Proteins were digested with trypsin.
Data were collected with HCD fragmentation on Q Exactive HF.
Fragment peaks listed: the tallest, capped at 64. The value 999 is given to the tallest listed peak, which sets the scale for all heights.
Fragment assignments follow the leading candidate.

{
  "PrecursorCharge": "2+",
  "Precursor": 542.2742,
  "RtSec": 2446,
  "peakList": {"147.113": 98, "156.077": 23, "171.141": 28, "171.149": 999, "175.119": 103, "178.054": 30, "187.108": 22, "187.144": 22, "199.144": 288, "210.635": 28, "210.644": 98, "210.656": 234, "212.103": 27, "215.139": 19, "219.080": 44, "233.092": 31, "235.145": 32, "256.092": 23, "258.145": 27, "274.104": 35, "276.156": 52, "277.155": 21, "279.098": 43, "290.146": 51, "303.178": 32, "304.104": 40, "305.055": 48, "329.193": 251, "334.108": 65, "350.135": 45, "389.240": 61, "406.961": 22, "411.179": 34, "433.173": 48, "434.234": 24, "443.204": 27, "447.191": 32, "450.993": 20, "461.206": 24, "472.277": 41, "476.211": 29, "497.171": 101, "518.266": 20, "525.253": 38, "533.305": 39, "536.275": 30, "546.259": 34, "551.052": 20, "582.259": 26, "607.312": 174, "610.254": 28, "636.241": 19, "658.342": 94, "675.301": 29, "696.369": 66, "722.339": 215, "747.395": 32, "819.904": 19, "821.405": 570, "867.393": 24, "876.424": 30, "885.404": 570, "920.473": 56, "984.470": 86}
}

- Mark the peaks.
  147.113 = y1 | 276.156 = y2 | 389.240 = y3 | 536.275 = y4 | 607.312 = y5 | 722.339 = y6 | 885.404 = y7 | 443.204 = y7++ | 984.470 = y8 | 199.144 = b2 | 258.145 = y2-H2O | 472.277 = y4-CH4SO | 518.266 = y4-H2O | 658.342 = y6-CH4SO | 821.405 = y7-CH4SO | 867.393 = y7-H2O | 920.473 = y8-CH4SO | 171.149 = a2 | 219.080 = internal AM(+15.99) | 279.098 = internal YD | 334.108 = internal DAM(+15.99) | 350.135 = internal YDA | 447.191 = internal DAM(+15.99)I | 461.206 = internal AM(+15.99)IE | 497.171 = internal YDAM(+15.99)

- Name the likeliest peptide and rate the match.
  VVYDAM(+15.99)IEK 0.99